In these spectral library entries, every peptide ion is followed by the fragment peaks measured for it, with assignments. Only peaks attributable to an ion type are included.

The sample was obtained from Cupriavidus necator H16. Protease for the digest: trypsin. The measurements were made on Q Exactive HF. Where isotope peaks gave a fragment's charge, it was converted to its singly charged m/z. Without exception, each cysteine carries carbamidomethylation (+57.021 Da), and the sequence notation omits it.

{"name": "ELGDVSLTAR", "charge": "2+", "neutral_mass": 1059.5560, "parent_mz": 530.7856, "mz": [102.0555,112.0872,143.1177,145.0606,155.0815,158.0924,171.1141,173.0557,173.0922,173.1284,175.1191,187.1081,201.1236,215.1393,225.1236,229.1290,243.1342,246.1558,272.1267,282.1444,286.1388,330.1771,347.2037,397.1712,443.2592,460.2889,547.3209,583.2722,646.3882,761.4146,818.4371], "I": [115,29,21,49,23,89,23,107,39,42,328,118,24,1000,390,30,64,93,29,65,74,61,210,228,20,198,778,21,341,76,602], "annotation": ["a1","immonium R-NH3","internal LG-CO","internal GD-CO","internal TA-H2O","y1-NH3","internal LG","internal GD","internal TA","internal SL-CO","y1","internal VS","internal SL","a2","b2-H2O","y2-NH3","b2","y2","internal GDV","b3-H2O","internal LGD","y3-NH3","y3","b4-H2O","y4-NH3","y4","y5","b6-H2O","y6","y7","y8"]}
Probability correct: 99%

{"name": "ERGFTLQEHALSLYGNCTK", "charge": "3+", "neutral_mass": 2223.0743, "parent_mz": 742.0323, "mz": [101.0716,102.0553,110.0717,120.0812,129.1025,130.0867,133.0438,136.0761,147.1134,209.1029,248.1611,408.1909,549.7718,579.2563,585.2907,933.4807,942.4296,961.4712,1055.5237,1126.5477], "I": [56,63,1000,83,215,113,112,154,140,48,73,75,43,54,40,52,108,310,103,57], "annotation": ["immonium Q","a1","immonium H","immonium F","y1-H2O","y1-NH3","immonium C(cam)","immonium Y","y1","internal HA","y2","y3","b9^2","y5","b10^2","a8","y8","b8","y9","y10"]}
Probability correct: 99%